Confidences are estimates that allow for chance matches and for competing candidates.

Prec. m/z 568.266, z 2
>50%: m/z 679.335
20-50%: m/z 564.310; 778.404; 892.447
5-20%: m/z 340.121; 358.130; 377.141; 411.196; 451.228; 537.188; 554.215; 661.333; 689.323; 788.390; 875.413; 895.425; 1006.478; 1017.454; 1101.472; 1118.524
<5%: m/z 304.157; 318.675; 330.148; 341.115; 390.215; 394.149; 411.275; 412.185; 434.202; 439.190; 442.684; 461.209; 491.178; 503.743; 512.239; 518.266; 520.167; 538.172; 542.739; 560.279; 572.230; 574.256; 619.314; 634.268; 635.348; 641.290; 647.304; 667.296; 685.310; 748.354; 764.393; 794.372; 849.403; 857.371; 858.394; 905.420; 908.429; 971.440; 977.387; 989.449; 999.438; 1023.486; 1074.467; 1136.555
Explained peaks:
  304.16 y2
  451.23 y3
  564.31 y4
  679.34 y5
  778.40 y6
  892.45 y7
  1006.48 y8
  503.74 y8 2+
  358.13 b3
  572.23 b5
  685.31 b6
  434.20 y3-NH3
  661.33 y5-H2O
  875.41 y7-NH3
  989.45 y8-NH3
  340.12 b3-H2O
  439.19 b4-H2O
  554.22 b5-H2O
  667.30 b6-H2O
Hits:
1. ENNVDLFER (confident)
Bond coverage: 7 of 8
Protein: Actin-related protein 2/3 complex subunit (PDIGIT_LOCUS14867, A0A9W4UV15)
Residues: 31-39
Taxon: Periconia digitata
Probably mixed in: LQTFEGAGWK, 2+, precursor 568.78. Ions: y5 518.27, y7 794.37, y8 895.43, y9 1023.49

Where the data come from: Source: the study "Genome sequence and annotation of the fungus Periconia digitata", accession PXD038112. Species: Periconia digitata. Conditions of this sample: strain: Y3 (CNCM I-4278); material: mycelium. Digestion enzyme: trypsin. Measured on timsTOF Pro.